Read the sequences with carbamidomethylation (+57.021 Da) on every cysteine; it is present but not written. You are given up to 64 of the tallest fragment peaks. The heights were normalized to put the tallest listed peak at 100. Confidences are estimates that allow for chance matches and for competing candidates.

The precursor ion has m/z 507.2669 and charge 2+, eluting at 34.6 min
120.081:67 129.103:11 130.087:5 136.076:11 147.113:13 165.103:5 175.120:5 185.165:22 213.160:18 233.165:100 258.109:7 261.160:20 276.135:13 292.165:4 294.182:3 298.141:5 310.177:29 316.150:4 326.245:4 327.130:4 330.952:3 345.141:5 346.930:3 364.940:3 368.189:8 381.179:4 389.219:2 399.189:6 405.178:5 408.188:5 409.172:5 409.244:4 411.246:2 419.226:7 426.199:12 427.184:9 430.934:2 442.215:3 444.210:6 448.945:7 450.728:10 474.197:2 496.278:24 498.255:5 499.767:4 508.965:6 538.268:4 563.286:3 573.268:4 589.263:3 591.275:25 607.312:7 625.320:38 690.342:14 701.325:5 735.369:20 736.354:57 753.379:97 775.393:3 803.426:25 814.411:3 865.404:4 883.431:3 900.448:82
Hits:
- IFQESVYK | 90%
Explained intensity: 73%
Source protein: TIR domain-containing adapter molecule 2 (TICAM2, Q86XR7)
Residues: 209-216
Residues whose order the peaks leave open: none
Ions assigned: 120.081 imm. F | 129.103 y1-H2O | 130.087 y1-NH3 | 136.076 imm. Y | 147.113 y1 | 233.165 a2 | 258.109 QE internal | 261.160 b2 | 276.135 FQ internal | 292.165 y2-H2O | 298.141 ESV-H2O internal | 310.177 y2 | 316.150 ESV internal | 327.130 QES-H2O internal | 345.141 QES internal | 368.189 y6-H2O²⁺ | 389.219 b3 | 405.178 FQE internal | 409.244 y3 | 442.215 y7-NH3²⁺ | 444.210 QESV internal | 450.728 y7²⁺ | 496.278 y4 | 607.312 y5-H2O | 625.320 y5 | 735.369 y6-H2O | 736.354 y6-NH3 | 753.379 y6 | 900.448 y7

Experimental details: Sample from Homo sapiens. Digestion: trypsin. The method of fragmentation was HCD.